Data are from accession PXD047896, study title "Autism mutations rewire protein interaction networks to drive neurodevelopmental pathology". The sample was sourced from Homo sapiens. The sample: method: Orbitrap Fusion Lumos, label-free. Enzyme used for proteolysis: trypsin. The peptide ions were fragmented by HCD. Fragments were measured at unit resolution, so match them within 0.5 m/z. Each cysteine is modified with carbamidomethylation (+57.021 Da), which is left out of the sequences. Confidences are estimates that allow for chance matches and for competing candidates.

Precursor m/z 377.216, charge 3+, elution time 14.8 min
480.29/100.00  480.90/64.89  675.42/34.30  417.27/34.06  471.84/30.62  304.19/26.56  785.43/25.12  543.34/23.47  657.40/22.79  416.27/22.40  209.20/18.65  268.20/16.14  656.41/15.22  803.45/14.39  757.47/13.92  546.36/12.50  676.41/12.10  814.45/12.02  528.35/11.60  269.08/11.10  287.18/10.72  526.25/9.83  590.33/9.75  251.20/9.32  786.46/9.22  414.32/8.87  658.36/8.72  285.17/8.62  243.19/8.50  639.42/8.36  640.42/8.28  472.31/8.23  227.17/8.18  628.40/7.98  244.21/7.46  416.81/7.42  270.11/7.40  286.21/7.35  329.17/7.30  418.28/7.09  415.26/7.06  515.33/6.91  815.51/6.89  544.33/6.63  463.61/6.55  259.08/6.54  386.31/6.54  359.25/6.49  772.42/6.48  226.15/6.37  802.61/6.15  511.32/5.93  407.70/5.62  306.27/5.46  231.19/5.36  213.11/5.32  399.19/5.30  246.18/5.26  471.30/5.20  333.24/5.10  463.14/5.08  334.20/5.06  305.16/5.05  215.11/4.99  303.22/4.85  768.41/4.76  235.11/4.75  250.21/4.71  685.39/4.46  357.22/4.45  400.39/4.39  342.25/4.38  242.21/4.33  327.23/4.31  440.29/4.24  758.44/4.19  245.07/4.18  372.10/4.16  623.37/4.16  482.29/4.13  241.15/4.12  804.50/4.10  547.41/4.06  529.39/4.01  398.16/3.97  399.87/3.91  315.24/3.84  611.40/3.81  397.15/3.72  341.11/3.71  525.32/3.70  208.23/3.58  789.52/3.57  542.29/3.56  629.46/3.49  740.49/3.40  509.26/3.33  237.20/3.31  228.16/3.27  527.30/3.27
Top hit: SRDIDALLAR
P(correct): 60%
Alternatives: LGVWSDILAR, 20%; TLGWEALLAR, 5%
Neutral mass: 1128.626 Da
Labelled peaks for the leading candidate:
mz,ion
471.84,y4+ or b4+